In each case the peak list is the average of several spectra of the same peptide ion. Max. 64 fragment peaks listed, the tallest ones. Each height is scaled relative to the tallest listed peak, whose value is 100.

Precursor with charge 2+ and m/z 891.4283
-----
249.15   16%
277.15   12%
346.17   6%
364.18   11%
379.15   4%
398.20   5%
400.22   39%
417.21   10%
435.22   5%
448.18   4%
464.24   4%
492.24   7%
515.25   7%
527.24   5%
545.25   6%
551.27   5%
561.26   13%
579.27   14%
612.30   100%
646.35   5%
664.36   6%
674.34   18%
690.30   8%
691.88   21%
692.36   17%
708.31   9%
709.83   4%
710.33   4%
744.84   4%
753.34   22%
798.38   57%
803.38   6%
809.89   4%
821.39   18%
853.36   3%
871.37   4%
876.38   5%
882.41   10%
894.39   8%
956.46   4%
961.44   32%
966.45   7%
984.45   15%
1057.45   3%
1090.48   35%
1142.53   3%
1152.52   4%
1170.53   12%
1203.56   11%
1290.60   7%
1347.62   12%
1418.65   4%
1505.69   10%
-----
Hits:
1) YISAGSIEYWPDPQR 0.99
Order not shown by the fragments: P13-R15
Assigned peaks: 249.15 a2 | 277.15 b2 | 346.17 b3-H2O | 364.18 b3 | 400.22 y3 | 417.21 b4-H2O | 435.22 b4 | 464.24 a5 | 492.24 b5 | 515.25 y4 | 551.27 a6 | 561.26 b6-H2O | 579.27 b6 | 612.30 y5 | 664.36 a7 | 674.34 b7-H2O | 692.36 b7 | 709.83 y12++ | 710.33 y12++ 13C | 753.34 y13++ | 798.38 y6 | 803.38 b8-H2O | 809.89 y14++ | 821.39 b8 | 882.41 p-H2O++ | 956.46 a9 | 961.44 y7 | 966.45 b9-H2O | 984.45 b9 | 1090.48 y8 | 1142.53 a10 | 1152.52 b10-H2O | 1170.53 b10 | 1203.56 y9 | 1290.60 y10 | 1347.62 y11 | 1418.65 y12 | 1505.69 y13

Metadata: The sample is from Zea mays. Fragmentation used: CID.